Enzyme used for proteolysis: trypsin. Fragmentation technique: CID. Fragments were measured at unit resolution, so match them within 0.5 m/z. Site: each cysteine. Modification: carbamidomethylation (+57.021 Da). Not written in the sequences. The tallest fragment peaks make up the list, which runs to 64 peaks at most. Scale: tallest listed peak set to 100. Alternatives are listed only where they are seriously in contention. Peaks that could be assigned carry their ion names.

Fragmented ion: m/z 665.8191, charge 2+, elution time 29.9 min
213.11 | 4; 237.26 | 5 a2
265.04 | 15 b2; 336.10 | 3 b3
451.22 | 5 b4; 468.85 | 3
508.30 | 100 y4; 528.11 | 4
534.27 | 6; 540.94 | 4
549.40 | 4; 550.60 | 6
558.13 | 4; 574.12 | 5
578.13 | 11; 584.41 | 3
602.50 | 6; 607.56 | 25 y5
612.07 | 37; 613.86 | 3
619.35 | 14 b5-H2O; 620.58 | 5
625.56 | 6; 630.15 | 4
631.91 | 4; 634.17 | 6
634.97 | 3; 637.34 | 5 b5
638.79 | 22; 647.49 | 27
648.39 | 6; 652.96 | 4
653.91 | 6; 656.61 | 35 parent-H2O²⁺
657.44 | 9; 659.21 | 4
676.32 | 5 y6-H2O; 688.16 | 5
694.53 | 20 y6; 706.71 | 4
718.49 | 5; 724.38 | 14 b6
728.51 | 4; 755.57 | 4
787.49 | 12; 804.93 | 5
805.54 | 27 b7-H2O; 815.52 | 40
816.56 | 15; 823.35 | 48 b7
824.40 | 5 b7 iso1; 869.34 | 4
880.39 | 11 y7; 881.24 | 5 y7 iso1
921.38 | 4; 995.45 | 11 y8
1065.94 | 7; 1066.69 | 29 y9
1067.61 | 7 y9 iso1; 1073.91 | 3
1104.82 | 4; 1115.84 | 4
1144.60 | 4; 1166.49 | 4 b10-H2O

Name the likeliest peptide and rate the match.
TYADWSVPYTK
Estimated probability: 99%

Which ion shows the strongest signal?
Peak m/z 508.30 -> y4: the last 4 residues (PYTK), charge 1+.

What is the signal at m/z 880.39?
You are looking at y7 at m/z 880.39, which corresponds to the last 7 residues (WSVPYTK), charge 1+.

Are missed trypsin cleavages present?
No missed sites.

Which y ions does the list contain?
y4, y5, y6, y7, y8 and y9.